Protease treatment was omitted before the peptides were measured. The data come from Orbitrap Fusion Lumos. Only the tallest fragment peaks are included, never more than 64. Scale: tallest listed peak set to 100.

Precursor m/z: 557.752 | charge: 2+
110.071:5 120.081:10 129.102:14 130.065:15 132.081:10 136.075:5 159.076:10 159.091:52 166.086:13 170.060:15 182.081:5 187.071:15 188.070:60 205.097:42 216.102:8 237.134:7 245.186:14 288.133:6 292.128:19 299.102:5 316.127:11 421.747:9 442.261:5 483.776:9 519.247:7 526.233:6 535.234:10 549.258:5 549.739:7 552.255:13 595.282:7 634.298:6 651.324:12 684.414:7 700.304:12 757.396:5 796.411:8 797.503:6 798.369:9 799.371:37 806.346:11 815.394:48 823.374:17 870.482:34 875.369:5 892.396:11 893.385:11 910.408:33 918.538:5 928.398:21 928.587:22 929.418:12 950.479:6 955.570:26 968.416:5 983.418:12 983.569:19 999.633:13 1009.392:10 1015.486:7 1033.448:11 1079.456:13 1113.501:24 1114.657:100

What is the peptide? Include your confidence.
WEVHVGDSW 99%

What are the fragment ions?
110.07 H immonium | 159.09 W immonium | 205.10 y1 | 288.13 a2 | 292.13 y2 | 316.13 b2 | 552.26 b4 | 651.32 b5 | 700.30 y6 | 799.37 y7 | 823.37 b7 | 892.40 b8-H2O | 910.41 b8
Looks chimeric with: DAKQKWLLL/2 at m/z 557.83, with 187.07 b2 | 245.19 y2 | 757.40 b6 | 870.48 b7 | 983.57 b8 | 999.63 y8